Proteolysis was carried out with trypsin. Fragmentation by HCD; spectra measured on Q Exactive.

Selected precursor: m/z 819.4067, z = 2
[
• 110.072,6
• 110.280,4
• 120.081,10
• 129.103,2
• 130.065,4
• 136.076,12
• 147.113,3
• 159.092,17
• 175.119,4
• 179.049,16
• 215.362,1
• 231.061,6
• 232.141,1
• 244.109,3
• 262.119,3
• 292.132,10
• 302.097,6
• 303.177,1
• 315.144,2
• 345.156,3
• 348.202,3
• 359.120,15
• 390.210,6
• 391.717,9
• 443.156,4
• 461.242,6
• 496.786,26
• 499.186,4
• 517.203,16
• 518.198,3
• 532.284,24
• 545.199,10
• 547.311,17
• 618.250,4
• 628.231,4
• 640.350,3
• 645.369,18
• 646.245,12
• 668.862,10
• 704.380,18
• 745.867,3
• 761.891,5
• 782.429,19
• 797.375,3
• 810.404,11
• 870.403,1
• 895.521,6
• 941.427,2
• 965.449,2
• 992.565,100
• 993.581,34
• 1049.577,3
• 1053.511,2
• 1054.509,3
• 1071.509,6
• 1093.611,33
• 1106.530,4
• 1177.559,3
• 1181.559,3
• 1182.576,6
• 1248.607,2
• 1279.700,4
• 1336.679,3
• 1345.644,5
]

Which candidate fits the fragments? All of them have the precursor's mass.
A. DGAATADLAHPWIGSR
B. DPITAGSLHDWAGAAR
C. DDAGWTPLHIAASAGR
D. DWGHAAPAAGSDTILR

Answer: C (DDAGWTPLHIAASAGR). Matching the b and y ions to the spectrum gives 2 for A, 2 for B, 27 for C and 7 for D.

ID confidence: 99%
Labelled peaks: y1 at 175.119; y2 at 232.141; y3 at 303.177; y4 at 390.210; y5 at 461.242; y6 at 532.284; y7 at 645.369; y8 at 782.429; y8++ at 391.717; y9 at 895.521; y10 at 992.565; y10++ at 496.786; y11 at 1093.611; y11++ at 547.311; y12 at 1279.700; y12++ at 640.350; y13++ at 668.862; y14++ at 704.380; y15++ at 761.891; b2 at 231.061; b3 at 302.097; b4 at 359.120; b5 at 545.199; b6 at 646.245; b10 at 1106.530; b11 at 1177.559; b12 at 1248.607; b6-H2O at 628.231; a5 at 517.203; a6 at 618.250; parent-H2O++ at 810.404; internal-GW at 244.109; internal-AGW at 315.144; internal-GWT at 345.156; internal-PLH at 348.202; Imm-H at 110.072; Imm-W at 159.092